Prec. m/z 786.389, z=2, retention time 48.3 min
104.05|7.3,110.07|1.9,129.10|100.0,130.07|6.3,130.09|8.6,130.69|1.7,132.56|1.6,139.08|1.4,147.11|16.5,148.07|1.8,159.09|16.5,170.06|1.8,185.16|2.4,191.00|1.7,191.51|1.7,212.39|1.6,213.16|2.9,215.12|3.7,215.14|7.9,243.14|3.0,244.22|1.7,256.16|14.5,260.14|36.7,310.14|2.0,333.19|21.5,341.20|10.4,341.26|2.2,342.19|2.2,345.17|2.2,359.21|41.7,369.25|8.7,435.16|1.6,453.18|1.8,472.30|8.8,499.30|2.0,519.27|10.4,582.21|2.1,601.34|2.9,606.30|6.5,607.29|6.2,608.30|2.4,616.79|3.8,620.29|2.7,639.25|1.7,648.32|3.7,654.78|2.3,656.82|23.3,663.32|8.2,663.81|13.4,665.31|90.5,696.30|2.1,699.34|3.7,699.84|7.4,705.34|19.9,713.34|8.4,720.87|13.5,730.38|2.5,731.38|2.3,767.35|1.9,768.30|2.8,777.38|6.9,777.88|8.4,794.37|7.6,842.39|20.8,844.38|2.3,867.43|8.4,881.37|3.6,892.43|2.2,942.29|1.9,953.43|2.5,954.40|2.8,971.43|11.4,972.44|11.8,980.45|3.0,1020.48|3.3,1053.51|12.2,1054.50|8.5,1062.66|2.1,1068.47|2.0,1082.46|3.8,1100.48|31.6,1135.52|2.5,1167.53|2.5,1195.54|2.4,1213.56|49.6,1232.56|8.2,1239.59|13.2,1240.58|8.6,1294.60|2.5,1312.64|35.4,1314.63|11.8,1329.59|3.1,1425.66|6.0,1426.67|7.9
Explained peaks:
| m/z | ion |
|---|---|
| 147.11 | y1 +K |
| 333.19 | y2 +W |
| 519.27 | y3 +W |
| 648.32 | y4 +E |
| 705.34 | y5 +G |
| 842.39 | y6 +H |
| 971.43 | y7 +E |
| 1100.48 | y8 +E |
| 1213.56 | y9 +L |
| 607.29 | y9^2 |
| 1312.64 | y10 +V |
| 656.82 | y10^2 |
| 720.87 | y11^2 +K |
| 260.14 | b2 +MK |
| 359.21 | b3 +V |
| 472.30 | b4 +L |
| 601.34 | b5 +E |
| 730.38 | b6 +E |
| 867.43 | b7 +H |
| 1053.51 | b9 +GE |
| 1239.59 | b10 +W |
| 620.29 | b10^2 |
| 1425.66 | b11 +W |
| 713.34 | b11^2 |
| 129.10 | y1-H2O |
| 130.09 | y1-NH3 |
| 953.43 | y7-H2O |
| 954.40 | y7-NH3 |
| 1082.46 | y8-H2O |
| 1195.54 | y9-H2O |
| 341.20 | b3-H2O |
| 342.19 | b3-NH3 |
| 777.38 | precursor-H2O^2 |
| 777.88 | precursor-NH3^2 |
| 185.16 | int(VL-CO) |
| 213.16 | int(VL) |
| 215.14 | int(LE-CO) |
| 243.14 | int(LE) |
| 341.26 | int(KVL) |
| 453.18 | int(EEHG) |
| 104.05 | M immonium |
| 110.07 | H immonium |
| 159.09 | W immonium |
| 972.44 | y7 M+1 |
| 1426.67 | b11 M+1 |
Top hit: MKVLEEHGEWWK (99%)
Formula: C73H106N18O19S
Calculated mass: 1570.7602 Da
Share of listed intensity explained: 69%
Cleavages seen: 11 of 11
From protein: Tyrosine-protein kinase Lyn (LYN, P07948)
Protein positions: 90-101
Taxon: Homo sapiens
Neutral mass: 1570.763 Da
Order taken from the database: none

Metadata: Sample organism: Homo sapiens. The protease used was trypsin. Fragmentation used: HCD.